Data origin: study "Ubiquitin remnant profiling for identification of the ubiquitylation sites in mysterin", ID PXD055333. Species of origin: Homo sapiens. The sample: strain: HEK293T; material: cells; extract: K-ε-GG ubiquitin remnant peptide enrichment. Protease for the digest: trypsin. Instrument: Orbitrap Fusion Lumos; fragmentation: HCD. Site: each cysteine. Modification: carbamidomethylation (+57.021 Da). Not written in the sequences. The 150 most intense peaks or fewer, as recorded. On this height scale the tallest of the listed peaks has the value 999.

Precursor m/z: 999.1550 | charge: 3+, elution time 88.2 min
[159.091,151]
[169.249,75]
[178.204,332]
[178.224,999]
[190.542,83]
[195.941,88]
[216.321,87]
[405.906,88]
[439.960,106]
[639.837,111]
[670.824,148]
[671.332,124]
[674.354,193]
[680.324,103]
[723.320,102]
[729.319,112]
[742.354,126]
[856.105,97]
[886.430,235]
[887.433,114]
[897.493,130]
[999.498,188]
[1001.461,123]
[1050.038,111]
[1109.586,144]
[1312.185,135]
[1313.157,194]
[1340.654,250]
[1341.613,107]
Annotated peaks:
- y8, 886.430
- y6, 674.354
- immonium W, 159.091
- y12^2+, 670.824
- b7, 897.493
- y12^2+ M+1, 671.332
- y9, 1001.461
- y8 M+1, 887.433
Top hit: VK[+114.0429]VWGNVGTVEWADPIEDPDPEVMAK
Confidence: 60%
Alternatives: another sequence or form 40%